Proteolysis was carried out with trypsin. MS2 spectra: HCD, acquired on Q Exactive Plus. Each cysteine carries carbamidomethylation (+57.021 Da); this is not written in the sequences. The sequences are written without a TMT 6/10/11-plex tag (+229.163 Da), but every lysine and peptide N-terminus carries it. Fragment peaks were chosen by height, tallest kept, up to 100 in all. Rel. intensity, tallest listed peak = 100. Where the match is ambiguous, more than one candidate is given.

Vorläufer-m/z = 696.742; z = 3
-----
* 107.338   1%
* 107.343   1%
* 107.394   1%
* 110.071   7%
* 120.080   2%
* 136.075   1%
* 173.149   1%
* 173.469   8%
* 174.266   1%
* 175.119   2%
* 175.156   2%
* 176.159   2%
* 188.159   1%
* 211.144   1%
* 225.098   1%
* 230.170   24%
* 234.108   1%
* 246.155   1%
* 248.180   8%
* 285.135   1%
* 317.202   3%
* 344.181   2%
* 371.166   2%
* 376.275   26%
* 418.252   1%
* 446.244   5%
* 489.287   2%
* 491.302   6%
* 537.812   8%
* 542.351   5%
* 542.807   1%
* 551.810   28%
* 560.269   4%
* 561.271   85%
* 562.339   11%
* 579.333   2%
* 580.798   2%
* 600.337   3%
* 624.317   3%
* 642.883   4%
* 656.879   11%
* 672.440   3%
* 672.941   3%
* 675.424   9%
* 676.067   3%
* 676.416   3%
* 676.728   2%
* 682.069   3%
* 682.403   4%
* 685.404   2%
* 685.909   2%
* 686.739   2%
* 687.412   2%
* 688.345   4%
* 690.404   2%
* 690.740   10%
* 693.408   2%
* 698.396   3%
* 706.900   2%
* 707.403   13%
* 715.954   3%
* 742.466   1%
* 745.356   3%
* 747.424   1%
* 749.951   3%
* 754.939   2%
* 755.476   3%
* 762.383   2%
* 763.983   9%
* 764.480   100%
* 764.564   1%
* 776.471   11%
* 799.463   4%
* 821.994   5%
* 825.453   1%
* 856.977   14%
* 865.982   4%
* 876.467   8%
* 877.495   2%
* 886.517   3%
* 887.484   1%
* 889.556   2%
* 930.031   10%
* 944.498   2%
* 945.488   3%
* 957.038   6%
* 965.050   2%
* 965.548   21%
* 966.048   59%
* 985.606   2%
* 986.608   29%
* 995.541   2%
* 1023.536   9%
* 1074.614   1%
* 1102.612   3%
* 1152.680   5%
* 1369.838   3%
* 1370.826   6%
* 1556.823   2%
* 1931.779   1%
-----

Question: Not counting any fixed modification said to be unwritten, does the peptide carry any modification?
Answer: The answer is no.

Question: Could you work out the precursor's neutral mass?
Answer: In daltons, 2087.204, from (m/z − 1.00728) × 3.

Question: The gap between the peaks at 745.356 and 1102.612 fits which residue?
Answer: That is a gap of 357.256, so it matches lysine (K) with a TMT 6/10/11-plex tag (residue mass 357.258).

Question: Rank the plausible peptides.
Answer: {"SEDPSKPLTIADK": "99%"}

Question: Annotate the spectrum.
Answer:
211.14  internal PL
230.17  intact tag
246.16  y2++
317.20  b1
376.28  y1
418.25  a2
446.24  b2
491.30  y2
542.35  internal PSK
542.81  b6-H2O++
551.81  b6++
561.27  b3
562.34  y3
600.34  b7++
656.88  b8++
672.44  y8++
672.94  y8++ M+1
675.42  y4
690.74  p-H2O+++
698.40  b9-H2O++
707.40  b9++
715.95  y9++
745.36  b5
754.94  b10-H2O++
755.48  y10-H2O++
764.48  y10++
776.47  y5
799.46  b11++
821.99  y11++
856.98  b12++
886.52  y12++
889.56  y6
986.61  y7
1074.61  a6
1102.61  b6

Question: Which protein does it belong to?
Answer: Uncharacterized protein (CTHT_0016300, G0S281, Chaetomium thermophilum), residues 110 to 122.

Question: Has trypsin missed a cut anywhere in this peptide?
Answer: Zero.

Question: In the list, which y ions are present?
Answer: y1, y2, y3, y4, y5, y6, y7, y8, y9, y10, y11 and y12.